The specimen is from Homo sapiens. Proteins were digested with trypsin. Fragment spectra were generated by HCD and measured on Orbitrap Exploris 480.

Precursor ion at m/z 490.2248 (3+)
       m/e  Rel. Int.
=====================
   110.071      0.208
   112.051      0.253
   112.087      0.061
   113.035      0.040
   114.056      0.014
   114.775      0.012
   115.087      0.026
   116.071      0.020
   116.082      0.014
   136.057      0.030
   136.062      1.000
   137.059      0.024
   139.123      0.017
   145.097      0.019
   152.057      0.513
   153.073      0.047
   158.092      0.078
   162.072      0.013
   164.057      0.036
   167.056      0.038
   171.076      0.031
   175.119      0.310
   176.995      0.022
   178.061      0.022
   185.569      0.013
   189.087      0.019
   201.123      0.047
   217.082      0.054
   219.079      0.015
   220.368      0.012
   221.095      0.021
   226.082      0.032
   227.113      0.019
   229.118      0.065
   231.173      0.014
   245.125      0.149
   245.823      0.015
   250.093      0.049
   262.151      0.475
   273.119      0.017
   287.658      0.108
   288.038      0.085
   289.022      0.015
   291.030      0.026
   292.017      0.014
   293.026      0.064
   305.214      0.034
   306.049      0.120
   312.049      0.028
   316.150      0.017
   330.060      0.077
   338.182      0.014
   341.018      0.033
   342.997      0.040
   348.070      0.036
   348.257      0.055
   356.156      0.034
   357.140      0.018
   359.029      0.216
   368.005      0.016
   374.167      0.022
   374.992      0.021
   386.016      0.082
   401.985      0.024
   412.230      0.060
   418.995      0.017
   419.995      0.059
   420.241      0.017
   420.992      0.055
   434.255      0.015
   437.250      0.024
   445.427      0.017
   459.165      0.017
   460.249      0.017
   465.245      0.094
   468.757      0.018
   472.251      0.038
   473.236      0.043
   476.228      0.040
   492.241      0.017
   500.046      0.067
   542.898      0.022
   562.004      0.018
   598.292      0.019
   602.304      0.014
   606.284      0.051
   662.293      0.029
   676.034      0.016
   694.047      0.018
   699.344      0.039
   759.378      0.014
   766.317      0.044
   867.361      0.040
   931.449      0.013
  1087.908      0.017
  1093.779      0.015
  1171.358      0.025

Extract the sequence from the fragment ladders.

Neutral mass 1467.653 Da (precursor m/z 490.2248, 3+).

In the y series, reading runs from the C-terminus and begins at water plus a proton (19.018):
y1 175.119: +156.101 = R
y? 492.241: +317.122 = a gap that could be M + W
y? 606.284: +114.043 = N
y? 766.317: +160.033 = C(+57.02)
y? 867.361: +101.044 = T
Going from the last y ion to the whole peptide (MH+): 601.30 = a gap that could be C(+57.02) + H, after taking off the terminal +304.21

Stepping through the b ions from the N-terminus, beginning from a proton (1.007):
b1 465.245: +464.238 = C(+57.02) with the terminal +304.21
b2 602.304: +137.059 = H

That gives [TMTpro]-C[Carbamidomethyl]HTC[Carbamidomethyl]N{317.122}R; these steps do not settle the rest.

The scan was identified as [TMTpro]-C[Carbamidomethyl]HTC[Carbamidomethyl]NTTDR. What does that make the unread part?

317.122 Da is TTD, whose residues add up to 317.122.
The peptide's calculated mass is 1467.652 Da.

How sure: 99%
Peak annotations:
imm. H	110.071
imm. R-NH3	112.087
y1-NH3	158.092
y1	175.119
y2-NH3	273.119
tag ion	305.214
y3-NH3	374.167
a1	437.250
b1	465.245
y4	492.241
b2	602.304
y5	606.284
y6	766.317
y7	867.361